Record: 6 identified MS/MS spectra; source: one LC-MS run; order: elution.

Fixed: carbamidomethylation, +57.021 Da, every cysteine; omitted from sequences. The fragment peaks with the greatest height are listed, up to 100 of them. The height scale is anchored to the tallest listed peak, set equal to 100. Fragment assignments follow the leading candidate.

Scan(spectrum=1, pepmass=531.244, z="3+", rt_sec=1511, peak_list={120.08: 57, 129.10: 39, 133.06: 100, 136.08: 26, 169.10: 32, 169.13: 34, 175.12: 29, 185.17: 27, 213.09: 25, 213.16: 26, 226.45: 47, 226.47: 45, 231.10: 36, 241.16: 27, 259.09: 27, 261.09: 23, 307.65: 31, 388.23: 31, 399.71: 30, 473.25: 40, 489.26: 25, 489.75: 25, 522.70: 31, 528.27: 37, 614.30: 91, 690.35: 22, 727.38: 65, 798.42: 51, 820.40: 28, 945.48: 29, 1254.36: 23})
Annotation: 614.30 [y5]; 727.38 [y6]; 120.08 [Imm-F]; 798.42 [y7]; 473.25 [y8^2]; 528.27 [y9-H2O^2]; 231.10 [a2]; 307.65 [y5^2]; 399.71 [y7^2]; 945.48 [y8]; 175.12 [y1]; 259.09 [b2]; 261.09 [internal-EM]
Plausible peptides:
#1 EEMEQFALSSHQR (confident)
Modified residues: none; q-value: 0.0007

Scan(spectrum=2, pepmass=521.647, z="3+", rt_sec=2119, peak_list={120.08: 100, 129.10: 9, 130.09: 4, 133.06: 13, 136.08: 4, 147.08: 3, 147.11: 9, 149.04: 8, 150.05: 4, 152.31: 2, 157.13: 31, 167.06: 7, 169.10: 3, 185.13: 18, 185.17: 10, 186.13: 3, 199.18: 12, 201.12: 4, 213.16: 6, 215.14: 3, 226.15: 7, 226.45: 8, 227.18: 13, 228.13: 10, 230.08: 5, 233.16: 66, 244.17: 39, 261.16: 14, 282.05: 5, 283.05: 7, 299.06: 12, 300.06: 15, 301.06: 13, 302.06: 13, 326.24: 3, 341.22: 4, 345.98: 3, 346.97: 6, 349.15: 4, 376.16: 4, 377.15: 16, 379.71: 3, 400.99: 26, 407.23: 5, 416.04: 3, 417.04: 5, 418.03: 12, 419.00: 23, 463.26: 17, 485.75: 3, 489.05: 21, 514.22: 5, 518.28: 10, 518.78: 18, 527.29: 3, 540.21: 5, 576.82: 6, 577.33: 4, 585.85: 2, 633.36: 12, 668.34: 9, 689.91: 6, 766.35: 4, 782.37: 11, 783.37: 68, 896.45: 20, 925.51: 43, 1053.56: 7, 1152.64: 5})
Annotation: 925.51 [y8]; 157.13 [a2]; 185.13 [b2]; 518.78 [y9-NH3^2]; 463.26 [y8^2]; 633.36 [y11^2]; 518.28 [y9-H2O^2]; 129.10 [y1-H2O]; 147.11 [y1]; 1053.56 [y9]; 576.82 [y10^2]; 689.91 [y12^2]; 1152.64 [y10]; 341.22 [internal-LVQ]; 130.09 [y1-NH3]; 326.24 [internal-ILV]; 527.29 [y9^2]
Plausible peptides:
#1 ALILVQPEDRPALK (probable)
Modified residues: none; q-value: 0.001

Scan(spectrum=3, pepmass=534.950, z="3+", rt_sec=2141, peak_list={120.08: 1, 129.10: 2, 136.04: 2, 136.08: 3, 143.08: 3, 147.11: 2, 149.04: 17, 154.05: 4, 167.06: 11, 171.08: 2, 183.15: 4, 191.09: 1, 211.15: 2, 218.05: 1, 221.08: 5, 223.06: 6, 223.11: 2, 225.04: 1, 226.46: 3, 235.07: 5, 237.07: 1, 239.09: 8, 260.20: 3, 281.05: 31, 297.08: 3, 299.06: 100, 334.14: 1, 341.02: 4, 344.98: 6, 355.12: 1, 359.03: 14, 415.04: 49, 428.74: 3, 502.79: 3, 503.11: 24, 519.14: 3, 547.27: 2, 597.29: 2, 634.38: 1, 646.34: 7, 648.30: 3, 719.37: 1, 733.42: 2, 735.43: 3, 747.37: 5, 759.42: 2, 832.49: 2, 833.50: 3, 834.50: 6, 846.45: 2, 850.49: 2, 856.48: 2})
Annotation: 646.34 [y6]; 747.37 [b7]; 260.20 [y2]; 428.74 [y8^2]; 648.30 [b6]; 856.48 [y8]; 759.42 [y7]; 147.11 [y1]; 129.10 [y1-H2O]; 547.27 [y5]; 120.08 [Imm-F]; 719.37 [a7]
Plausible peptides:
#1 KFEDAGVPIVGDDIK (probable)
Modified residues: none; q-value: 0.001

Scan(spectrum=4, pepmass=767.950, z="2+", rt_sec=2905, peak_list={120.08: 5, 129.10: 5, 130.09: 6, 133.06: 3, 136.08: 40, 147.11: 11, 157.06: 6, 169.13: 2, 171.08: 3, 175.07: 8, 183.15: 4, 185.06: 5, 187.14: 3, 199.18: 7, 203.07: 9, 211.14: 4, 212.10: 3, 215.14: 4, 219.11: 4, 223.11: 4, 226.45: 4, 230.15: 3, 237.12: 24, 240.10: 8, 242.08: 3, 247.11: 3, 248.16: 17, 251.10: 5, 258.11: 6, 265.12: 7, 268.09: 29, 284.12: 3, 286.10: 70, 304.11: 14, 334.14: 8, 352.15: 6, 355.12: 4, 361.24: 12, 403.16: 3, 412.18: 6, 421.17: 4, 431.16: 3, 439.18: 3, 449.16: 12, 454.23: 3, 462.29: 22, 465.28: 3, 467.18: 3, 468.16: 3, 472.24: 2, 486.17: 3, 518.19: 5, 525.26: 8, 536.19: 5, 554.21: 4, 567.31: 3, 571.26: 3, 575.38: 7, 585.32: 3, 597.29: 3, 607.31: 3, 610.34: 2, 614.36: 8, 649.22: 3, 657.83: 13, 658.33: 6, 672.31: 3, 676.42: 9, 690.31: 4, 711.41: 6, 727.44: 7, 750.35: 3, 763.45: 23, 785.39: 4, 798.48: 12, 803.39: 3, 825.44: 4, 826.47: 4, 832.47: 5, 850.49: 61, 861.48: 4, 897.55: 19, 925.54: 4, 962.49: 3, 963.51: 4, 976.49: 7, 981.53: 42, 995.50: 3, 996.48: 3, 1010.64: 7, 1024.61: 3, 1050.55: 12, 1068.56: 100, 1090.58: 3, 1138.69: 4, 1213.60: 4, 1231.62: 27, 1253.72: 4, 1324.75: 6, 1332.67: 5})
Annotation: 897.55 [y9]; 798.48 [y8]; 525.26 [b5]; 614.36 [y6]; 1010.64 [y10]; 727.44 [y7]; 711.41 [y14^2]; 1324.75 [y13]; 1138.69 [y11]; 1253.72 [y12]; 183.15 [a2]; 211.14 [b2]
Plausible peptides:
#1 LPADQIVALGALTPR (probable)
Modified residues: none; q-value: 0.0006
Apparently also in the isolation window: DSTYSMSSTLTLTK (2+, m/z 767.87): 147.11 [y1]; 203.07 [b2]; 248.16 [y2]; 304.11 [b3]; 361.24 [y3]; 462.29 [y4]; 467.18 [b4]; 575.38 [y5]; 676.42 [y6]; 763.45 [y7]; 850.49 [y8]; 981.53 [y9]; 1068.56 [y10]; 1231.62 [y11]; 1332.67 [y12]

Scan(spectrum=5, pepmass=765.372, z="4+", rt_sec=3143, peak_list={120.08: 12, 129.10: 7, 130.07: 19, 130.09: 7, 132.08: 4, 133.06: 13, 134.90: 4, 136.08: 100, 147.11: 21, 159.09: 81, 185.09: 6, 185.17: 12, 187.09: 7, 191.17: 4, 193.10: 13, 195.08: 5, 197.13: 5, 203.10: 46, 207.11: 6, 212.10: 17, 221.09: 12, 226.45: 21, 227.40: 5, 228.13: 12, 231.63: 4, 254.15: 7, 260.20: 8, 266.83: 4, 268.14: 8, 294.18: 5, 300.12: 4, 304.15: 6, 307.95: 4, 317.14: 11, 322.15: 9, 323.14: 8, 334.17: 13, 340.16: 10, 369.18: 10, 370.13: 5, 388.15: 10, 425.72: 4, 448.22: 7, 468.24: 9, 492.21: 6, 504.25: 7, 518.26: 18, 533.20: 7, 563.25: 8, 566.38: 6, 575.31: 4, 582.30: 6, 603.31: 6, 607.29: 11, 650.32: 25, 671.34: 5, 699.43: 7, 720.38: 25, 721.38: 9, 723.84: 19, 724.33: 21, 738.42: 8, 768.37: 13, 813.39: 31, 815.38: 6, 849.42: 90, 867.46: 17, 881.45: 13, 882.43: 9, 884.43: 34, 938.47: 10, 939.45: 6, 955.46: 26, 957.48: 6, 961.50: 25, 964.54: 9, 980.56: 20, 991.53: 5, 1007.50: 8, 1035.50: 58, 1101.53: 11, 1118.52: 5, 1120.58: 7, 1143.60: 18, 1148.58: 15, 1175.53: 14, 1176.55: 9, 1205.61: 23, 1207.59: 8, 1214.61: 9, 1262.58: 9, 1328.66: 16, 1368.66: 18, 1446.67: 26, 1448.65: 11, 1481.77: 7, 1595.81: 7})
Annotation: 136.08 [Imm-Y]; 849.42 [b8]; 159.09 [Imm-W]; 1035.50 [b9]; 884.43 [b16-H2O^2]; 720.38 [b7]; 1205.61 [b11]; 147.11 [y1]; 518.26 [b9^2]; 1148.58 [b10]; 120.08 [Imm-F]; 607.29 [b6]; 340.16 [internal-PGQG]; 268.14 [b2]; 1007.50 [a9]; 130.09 [y1-NH3]; 129.10 [y1-H2O]; 603.31 [b11^2]; 304.15 [b6^2]; 294.18 [y2]
Plausible peptides:
#1 (pyro)-QRPGQGLEWIGMTHPNSGSTNYNQKFK (probable)
Modified residues: cyclisation to pyroglutamate on the N-terminus; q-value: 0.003

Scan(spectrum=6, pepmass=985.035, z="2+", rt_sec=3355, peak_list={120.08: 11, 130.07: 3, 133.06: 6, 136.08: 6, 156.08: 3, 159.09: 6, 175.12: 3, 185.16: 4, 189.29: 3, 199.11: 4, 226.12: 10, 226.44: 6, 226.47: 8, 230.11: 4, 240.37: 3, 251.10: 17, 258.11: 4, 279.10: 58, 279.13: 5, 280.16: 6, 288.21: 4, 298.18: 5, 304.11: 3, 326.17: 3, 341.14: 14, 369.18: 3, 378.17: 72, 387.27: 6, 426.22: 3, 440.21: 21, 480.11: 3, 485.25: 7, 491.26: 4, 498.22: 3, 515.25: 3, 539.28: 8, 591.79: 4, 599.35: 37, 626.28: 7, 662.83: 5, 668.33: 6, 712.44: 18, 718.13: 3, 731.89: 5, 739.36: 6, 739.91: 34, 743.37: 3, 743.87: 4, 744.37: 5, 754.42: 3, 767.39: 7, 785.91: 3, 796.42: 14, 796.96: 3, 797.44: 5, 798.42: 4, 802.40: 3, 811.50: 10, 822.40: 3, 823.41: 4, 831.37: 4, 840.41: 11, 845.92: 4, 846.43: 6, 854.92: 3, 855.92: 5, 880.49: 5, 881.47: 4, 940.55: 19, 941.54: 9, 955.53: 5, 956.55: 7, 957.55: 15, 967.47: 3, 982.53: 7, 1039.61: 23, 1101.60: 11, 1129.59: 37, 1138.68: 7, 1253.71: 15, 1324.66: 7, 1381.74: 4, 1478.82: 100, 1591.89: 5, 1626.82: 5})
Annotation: 1478.82 [y13]; 378.17 [b3]; 279.10 [b2]; 599.35 [y5]; 739.91 [y13^2]; 1039.61 [y9]; 440.21 [internal-PQDV]; 940.55 [y8]; 712.44 [y6]; 251.10 [a2]; 1253.71 [y11]; 341.14 [internal-PQD]; 811.50 [y7]; 226.12 [internal-PQ]; 539.28 [internal-PQDVV]; 1138.68 [y10]; 387.27 [y3]; 668.33 [internal-PQDVVE]; 136.08 [Imm-Y]; 1591.89 [y14]; 1381.74 [y12]; 491.26 [b4]; 831.37 [b7]; 288.21 [y2]; 175.12 [y1]
Plausible peptides:
#1 DYVIPQDVVEVIPDVLR (confident)
Modified residues: none; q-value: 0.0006

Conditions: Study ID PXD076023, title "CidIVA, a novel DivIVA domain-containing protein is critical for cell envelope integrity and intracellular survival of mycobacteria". Sample details: organism: Mycobacterium smegmatis; material: cell lysate immunoprecipitate; treatment: anti-FLAG pull-down; time: 12 h growth. The proteins underwent trypsin digestion. Acquisition details: instrument orbitrap, fragmentation HCD.